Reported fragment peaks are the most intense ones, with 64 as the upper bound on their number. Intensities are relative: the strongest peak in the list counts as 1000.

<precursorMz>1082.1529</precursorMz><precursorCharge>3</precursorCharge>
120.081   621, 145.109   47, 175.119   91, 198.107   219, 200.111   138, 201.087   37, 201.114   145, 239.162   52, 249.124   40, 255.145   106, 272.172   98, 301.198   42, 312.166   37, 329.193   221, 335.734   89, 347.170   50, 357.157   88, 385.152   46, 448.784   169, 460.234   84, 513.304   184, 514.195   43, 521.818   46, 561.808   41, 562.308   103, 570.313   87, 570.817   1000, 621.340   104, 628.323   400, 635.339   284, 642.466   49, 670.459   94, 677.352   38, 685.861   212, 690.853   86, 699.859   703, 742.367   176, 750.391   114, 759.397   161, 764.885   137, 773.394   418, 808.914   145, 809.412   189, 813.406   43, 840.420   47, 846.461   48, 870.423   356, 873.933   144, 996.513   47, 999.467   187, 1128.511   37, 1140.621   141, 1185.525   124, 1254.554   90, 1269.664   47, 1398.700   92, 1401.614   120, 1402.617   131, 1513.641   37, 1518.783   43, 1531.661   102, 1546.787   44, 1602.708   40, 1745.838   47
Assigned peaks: 120.081 F immonium; 145.109 whole tag; 175.119 y1; 201.087 int(AE); 255.145 y2-17; 272.172 y2; 312.166 y3-17; 329.193 y3; 335.734 b3^2+; 357.157 int(PAMG); 448.784 b5^2+; 460.234 y4; 513.304 b6^2+; 561.808 b7-18^2+; 562.308 b7-17^2+; 570.817 b7^2+; 628.323 y6; 635.339 b8^2+; 642.466 a3; 670.459 b3; 690.853 b9-18^2+; 699.859 b9^2+; 742.367 y7; 764.885 b10-17^2+; 773.394 b10^2+; 808.914 b11^2+; 809.412 b11^2+ iso1; 813.406 y8; 840.420 int(PK[iTRAQ4plex]PEED); 870.423 y9; 999.467 y10; 1128.511 y11; 1140.621 b7; 1185.525 y12; 1254.554 y13-98; 1269.664 b8; 1398.700 b9; 1401.614 y14-98; 1402.617 y14-98 iso1
Rank 1: [iTRAQ4plex]-RPK[iTRAQ4plex]PEEDEEFAEFS[Phospho]GEEGANPAMGPR
Match probability: 99%
Also possible: none
Mods: an iTRAQ 4-plex tag on the N-terminus, an iTRAQ 4-plex tag on K3 and phosphorylation on S14 | Formula: C130[13C]6H207N36[15N]2O50PS | Theoretical neutral mass: 3243.4424 Da | Precursor error: -1.7 ppm | Backbone bonds with an ion: 19 of 25 | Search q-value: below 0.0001 | Species: Mus musculus | Observed mass: 3243.437 Da | Order not fixed by the main ion series: R1-K3, P4-E5, E12-S14, P21-A22

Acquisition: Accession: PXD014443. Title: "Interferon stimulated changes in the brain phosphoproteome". Species of origin: Mus musculus. Digestion: trypsin. The peptides were measured on Q Exactive.